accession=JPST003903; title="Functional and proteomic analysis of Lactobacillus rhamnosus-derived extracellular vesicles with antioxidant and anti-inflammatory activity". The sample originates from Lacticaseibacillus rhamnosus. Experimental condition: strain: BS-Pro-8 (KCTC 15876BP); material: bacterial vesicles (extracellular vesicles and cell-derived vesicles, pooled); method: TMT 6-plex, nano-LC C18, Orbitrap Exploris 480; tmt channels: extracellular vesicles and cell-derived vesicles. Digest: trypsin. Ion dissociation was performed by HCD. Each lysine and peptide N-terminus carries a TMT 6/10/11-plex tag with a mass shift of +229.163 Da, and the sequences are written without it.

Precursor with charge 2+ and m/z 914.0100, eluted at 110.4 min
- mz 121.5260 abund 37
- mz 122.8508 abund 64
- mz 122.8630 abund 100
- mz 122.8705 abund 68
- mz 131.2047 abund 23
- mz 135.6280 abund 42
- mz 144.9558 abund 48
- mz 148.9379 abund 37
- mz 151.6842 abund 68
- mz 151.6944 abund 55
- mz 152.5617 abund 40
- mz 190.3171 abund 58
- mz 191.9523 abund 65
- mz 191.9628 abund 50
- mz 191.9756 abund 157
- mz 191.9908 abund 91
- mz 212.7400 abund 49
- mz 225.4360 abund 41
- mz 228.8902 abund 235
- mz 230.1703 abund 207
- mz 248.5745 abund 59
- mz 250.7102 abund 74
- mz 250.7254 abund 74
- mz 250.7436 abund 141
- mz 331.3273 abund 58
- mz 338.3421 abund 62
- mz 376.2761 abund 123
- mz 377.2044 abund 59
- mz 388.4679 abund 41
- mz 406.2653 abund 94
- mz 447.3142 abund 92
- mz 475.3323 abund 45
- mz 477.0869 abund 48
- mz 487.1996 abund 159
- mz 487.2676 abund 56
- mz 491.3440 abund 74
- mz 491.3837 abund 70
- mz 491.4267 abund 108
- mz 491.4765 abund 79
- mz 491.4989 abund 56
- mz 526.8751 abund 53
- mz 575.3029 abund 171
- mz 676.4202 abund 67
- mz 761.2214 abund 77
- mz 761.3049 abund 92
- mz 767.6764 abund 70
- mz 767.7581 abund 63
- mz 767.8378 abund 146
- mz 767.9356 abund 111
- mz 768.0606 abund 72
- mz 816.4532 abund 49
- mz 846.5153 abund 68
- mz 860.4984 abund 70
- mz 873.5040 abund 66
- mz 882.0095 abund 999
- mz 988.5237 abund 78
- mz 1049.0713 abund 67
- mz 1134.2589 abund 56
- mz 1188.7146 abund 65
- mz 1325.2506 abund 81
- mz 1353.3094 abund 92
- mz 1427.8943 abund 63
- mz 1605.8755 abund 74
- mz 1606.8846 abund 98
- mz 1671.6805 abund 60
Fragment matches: precursor-CH4SO++ (882.0095) | cleaved tag (230.1703) | b3-CH4SO (575.3029) | y1 (376.2761) | y2 (447.3142) | b7-CH4SO (988.5237) | y6 (846.5153) | y4 (676.4202) | y9 (1188.7146) | b1 (377.2044)
Proposed peptide: M(ox)FDLQTAVTQAK (fairly high, 90%)
Modified residues: oxidation on M1; Formula: C75[13C]8H137N17[15N]2O24S; Matched intensity: 32%; Cleavages seen: 6 of 11; Measured neutral mass: 1826.005 Da